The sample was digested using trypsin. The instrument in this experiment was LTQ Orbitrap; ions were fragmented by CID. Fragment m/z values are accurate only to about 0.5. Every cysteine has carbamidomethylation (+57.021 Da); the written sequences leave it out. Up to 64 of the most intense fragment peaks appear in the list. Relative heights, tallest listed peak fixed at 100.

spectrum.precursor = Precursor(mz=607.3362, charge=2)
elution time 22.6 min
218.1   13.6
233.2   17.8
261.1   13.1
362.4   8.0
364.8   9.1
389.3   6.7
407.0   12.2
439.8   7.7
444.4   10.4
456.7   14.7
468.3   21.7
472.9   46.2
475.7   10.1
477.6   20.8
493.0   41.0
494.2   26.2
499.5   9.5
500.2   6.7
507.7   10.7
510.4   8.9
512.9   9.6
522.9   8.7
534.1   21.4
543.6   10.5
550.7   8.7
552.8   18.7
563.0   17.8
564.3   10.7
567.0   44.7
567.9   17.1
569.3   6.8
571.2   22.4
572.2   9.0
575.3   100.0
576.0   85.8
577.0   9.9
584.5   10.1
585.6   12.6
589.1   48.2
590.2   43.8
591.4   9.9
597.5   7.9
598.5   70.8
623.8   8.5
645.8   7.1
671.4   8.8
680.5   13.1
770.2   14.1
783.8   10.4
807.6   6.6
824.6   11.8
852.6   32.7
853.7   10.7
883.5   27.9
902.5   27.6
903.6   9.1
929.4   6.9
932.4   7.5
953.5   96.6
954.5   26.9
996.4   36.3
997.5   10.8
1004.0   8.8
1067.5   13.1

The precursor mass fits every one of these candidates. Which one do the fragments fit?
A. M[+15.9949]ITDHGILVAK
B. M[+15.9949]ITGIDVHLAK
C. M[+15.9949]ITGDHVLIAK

Answer: C (M[+15.9949]ITGDHVLIAK).

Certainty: 99%
Marked peaks: y9 (953.5), parent-H2O 2+ (598.5), b9 (996.4), y8 (852.6), b8 (883.5), y9 isotope (954.5), b5 (534.1), a2 (233.2), b7 (770.2), y2 (218.1), b10 (1067.5), b2 (261.1), y6 (680.5), b9 isotope (997.5), y8 isotope (853.7), y4 (444.4), b6 (671.4), y7-H2O 2+ (389.3)